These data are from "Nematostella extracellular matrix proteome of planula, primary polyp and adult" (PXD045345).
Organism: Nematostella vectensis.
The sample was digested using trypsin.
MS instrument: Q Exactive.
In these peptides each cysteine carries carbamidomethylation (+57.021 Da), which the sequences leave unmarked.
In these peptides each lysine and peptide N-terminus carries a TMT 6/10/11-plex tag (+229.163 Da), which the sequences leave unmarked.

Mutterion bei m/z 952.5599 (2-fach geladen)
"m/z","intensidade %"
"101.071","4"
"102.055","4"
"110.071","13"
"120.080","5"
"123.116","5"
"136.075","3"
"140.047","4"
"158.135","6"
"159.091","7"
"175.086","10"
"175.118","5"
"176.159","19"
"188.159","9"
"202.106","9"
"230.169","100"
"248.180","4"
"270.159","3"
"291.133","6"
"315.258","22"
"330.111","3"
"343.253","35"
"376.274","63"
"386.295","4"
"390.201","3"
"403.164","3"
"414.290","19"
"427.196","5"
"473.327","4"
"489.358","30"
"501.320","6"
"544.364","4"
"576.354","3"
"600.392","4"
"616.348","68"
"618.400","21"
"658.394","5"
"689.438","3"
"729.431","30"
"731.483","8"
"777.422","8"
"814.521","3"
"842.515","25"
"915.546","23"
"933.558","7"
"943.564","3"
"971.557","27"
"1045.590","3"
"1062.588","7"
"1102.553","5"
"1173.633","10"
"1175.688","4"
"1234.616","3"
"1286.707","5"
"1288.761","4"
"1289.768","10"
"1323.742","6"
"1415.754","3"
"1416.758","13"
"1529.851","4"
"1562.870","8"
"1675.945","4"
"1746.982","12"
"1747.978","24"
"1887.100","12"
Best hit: LASDLLEW(ox)IEIK
Posterior probability: 90%
PTMs: oxidation on W8
Molecular formula: C83[13C]8H148N16[15N]2O25
Calculated monoisotopic mass: 1903.1072 Da
Precursor error: -1.0 ppm
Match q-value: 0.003
From protein: Spectrin beta chain (NEMVEDRAFT_v1g165235, A7S1C0)
Marked peaks: 376.274 y(1), 489.358 y(2), 618.400 y(3), 731.483 y(4), 933.558 y(5), 1175.688 y(7), 1288.761 y(8), 343.253 b(1), 414.290 b(2), 501.320 b(3), 616.348 b(4), 729.431 b(5), 842.515 b(6), 971.557 b(7), 1173.633 b(8), 1286.707 b(9), 1415.754 b(10), 600.392 y(3)-H2O, 915.546 y(5)-H2O, 315.258 a(1), 386.295 a(2), 473.327 a(3), 814.521 a(6), 943.564 a(7), 102.055 immonium E, 159.091 immonium W, 230.169 whole tag